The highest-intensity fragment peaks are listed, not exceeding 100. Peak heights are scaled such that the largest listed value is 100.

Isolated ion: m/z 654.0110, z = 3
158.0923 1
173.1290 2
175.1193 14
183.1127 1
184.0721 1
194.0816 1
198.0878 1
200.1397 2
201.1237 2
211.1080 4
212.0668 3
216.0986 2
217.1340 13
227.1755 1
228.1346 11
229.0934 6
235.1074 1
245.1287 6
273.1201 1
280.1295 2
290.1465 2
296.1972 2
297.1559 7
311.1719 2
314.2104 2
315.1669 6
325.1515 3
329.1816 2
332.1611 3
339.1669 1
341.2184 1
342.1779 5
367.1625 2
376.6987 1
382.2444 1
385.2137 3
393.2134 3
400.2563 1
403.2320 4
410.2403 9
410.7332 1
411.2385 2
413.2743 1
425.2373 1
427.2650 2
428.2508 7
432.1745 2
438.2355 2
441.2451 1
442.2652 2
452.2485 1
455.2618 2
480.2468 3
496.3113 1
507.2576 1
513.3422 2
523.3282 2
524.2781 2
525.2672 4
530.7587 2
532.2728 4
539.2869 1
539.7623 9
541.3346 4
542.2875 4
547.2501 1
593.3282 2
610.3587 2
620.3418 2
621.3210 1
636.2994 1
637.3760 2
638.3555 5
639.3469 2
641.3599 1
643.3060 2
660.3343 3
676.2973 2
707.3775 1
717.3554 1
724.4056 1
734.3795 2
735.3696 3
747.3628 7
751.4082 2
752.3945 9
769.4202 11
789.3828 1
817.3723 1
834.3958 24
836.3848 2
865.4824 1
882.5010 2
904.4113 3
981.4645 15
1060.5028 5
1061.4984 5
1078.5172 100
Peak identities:
158.0923,y1-NH3
173.1290,internal-SL-CO
175.1193,y1
183.1127,internal-SL-H2O
198.0878,internal-QS-H2O
200.1397,a2
201.1237,internal-SL
211.1080,b2-NH3
216.0986,internal-QS
217.1340,internal-PF-CO
227.1755,internal-LL
228.1346,b2
229.0934,internal-NN
235.1074,internal-FS
245.1287,internal-PF
273.1201,y2-NH3
290.1465,y2
296.1972,internal-SLL-H2O
297.1559,b3-H2O
311.1719,internal-QSL-H2O
314.2104,internal-SLL
315.1669,b3
329.1816,internal-QSL
332.1611,internal-PFS
341.2184,internal-LLN
342.1779,internal-LNN
400.2563,a4
403.2320,y3
410.2403,b4-H2O
428.2508,b4
432.1745,internal-SSQE
442.2652,internal-QSLL
455.2618,internal-LLNN
513.3422,a5
523.3282,b5-H2O
530.7587,y9-H2O++
532.2728,y4
539.7623,y9++
541.3346,b5
547.2501,internal-PFSSQ
638.3555,b6-NH3
643.3060,y5-NH3
660.3343,y5
676.2973,internal-PFSSQE
747.3628,y6
751.4082,b7-H2O
752.3945,b7-NH3
769.4202,b7
817.3723,y7-NH3
834.3958,y7
865.4824,b8-NH3
882.5010,b8
981.4645,y8
1060.5028,y9-H2O
1061.4984,y9-NH3
1078.5172,y9
Best match: VQSLLNNIPFSSQEIDR [very high, 99%]
Precursor mass error: +2.6 ppm
Explained intensity: 82%
Backbone bonds with an ion: 14 of 16
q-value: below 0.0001
Order not fixed by the main ion series: V1-Q2

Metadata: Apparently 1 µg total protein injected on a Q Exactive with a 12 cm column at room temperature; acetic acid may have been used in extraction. The protein sample was treated with trypsin for digestion. Which fragmentation method? HCD.